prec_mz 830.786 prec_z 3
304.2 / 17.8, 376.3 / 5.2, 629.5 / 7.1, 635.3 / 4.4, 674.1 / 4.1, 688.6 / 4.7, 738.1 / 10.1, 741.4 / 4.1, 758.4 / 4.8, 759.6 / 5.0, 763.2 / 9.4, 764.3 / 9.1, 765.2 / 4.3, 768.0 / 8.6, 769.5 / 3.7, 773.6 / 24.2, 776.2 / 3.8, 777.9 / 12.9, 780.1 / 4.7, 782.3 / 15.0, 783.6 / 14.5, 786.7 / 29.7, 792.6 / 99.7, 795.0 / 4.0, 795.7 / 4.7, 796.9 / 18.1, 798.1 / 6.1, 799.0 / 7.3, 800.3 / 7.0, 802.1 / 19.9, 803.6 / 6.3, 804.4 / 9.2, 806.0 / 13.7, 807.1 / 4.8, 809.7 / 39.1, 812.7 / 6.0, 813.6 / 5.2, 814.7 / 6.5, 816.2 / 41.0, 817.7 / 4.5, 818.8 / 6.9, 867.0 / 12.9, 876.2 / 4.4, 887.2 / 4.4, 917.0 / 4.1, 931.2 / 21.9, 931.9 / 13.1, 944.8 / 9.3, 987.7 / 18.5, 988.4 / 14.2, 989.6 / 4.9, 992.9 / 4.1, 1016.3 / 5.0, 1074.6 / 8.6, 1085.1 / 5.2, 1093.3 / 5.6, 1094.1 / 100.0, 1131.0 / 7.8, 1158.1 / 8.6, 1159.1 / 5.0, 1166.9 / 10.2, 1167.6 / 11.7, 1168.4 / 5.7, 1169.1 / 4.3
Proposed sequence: [+229.1629]-LYEQLLQK[+229.1629]EEELPDER - 0.99
Modified residues: a TMT 6/10/11-plex tag on the N-terminus and a TMT 6/10/11-plex tag on K8 | Formula: C105[13C]8H182N24[15N]2O36 | Theoretical neutral mass: 2489.3419 Da | Matched intensity: 26% | Bonds covered: 8 of 15 | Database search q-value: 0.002 | Taxon: Homo sapiens | Observed mass: 2489.336 Da
Explained peaks:
304.2: y2
629.5: y5
635.3: b3
738.1: b8 2+
741.4: y6-NH3
758.4: y6
763.2: b4
867.0: b10 2+
931.9: b11 2+
988.4: b12 2+
1074.6: y15 2+
1094.1: b14 2+

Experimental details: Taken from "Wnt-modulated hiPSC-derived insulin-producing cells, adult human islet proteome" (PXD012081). Sampled organism(s): Homo sapiens. The sample: run type: fraction series; material: hiPSC-derived pancreatic endocrine cells and adult pancreatic islets (mixed in TMT pool); extract: basic pH reversed-phase peptide fraction. Digestion: trypsin. Fragmentation was carried out by CID, with Orbitrap Fusion as the instrument. Fragment tolerance: 0.5 m/z.